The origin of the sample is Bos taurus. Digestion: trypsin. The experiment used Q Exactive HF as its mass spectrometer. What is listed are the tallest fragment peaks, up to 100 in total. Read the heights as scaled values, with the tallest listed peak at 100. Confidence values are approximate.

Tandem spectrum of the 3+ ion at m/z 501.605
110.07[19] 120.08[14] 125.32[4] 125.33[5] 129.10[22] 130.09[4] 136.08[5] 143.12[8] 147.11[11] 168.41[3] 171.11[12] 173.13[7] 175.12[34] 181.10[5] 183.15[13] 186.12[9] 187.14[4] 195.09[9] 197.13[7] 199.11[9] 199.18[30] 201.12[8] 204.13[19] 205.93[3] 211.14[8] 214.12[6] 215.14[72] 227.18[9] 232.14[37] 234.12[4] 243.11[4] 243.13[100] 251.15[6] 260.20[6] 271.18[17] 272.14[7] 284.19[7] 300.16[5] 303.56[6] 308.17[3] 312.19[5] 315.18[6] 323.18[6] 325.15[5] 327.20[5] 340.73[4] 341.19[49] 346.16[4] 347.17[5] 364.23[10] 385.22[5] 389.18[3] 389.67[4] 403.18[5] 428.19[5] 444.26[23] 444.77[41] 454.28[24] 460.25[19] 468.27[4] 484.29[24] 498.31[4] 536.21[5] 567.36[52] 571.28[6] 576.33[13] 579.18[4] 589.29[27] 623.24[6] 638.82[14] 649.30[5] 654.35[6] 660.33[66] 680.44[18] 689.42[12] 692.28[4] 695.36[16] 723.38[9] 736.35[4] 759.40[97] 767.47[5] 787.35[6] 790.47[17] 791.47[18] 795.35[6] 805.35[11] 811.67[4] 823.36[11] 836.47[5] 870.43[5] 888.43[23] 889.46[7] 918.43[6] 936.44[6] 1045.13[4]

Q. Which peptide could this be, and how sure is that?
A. ILDRC[Trioxidation]SSILIHGK
Probability: 90%
Alternatives: n/a

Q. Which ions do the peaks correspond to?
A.
147.11  y(1)
204.13  y(2)
341.19  y(3)
454.28  y(4)
567.36  y(5)
284.19  y(5)^2
680.44  y(6)
340.73  y(6)^2
767.47  y(7)
638.82  y(11)^2
695.36  y(12)^2
227.18  b(2)
498.31  b(4)
649.30  b(5)
325.15  b(5)^2
823.36  b(7)
936.44  b(8)
129.10  y(1)-H2O
130.09  y(1)-NH3
186.12  y(2)-H2O
323.18  y(3)-H2O
805.35  b(7)-H2O
403.18  b(7)-H2O^2
918.43  b(8)-H2O
199.18  a(2)
308.17  internal-IHG
364.23  internal-LIH
385.22  internal-LDR
536.21  internal-LDRC[Trioxidation]
110.07  imm(H)

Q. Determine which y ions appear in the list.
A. y1, y2, y3, y4, y5, y6, y7, y11 and y12.